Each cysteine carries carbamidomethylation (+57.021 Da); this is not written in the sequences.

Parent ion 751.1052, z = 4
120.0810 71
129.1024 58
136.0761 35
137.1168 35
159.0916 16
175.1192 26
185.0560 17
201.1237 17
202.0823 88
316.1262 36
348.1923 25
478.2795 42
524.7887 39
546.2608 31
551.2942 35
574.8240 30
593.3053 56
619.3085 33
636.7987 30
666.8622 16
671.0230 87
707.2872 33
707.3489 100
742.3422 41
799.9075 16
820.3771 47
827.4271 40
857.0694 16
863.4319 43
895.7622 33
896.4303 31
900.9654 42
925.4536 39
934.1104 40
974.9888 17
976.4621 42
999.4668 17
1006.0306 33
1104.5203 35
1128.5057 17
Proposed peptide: SNNVEMDWVLKHTGPNSPDTANDGFVR at M+1 (high, 90%)
Molecular formula: C128H194N38O44S
Calculated monoisotopic mass: 2999.3832 Da
Protein: Heterogeneous nuclear ribonucleoprotein H (HNRNPH1, P31943)
Precursor neutral mass: 3000.392 Da (M+1 peak)
Matched peaks: y1 175.1192, y4 478.2795, y5 593.3053, y6 707.3489, y10(2+) 546.2608, y24(3+) 895.7622, b2 202.0823, b3 316.1262, b2-NH3 185.0560, immonium F 120.0810, immonium W 159.0916

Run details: This one is from Homo sapiens. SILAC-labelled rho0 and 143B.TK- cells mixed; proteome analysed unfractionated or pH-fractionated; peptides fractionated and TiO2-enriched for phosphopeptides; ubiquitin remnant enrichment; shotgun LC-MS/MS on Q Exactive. Conditions of this sample: material: cells; strain: 143B.TK- and its rho0 derivative (mixed); method: SILAC labelling, Q Exactive; silac mix: rho0 cells versus parental 143B.TK- cells. The proteins underwent trypsin digestion. Fragmentation used: HCD.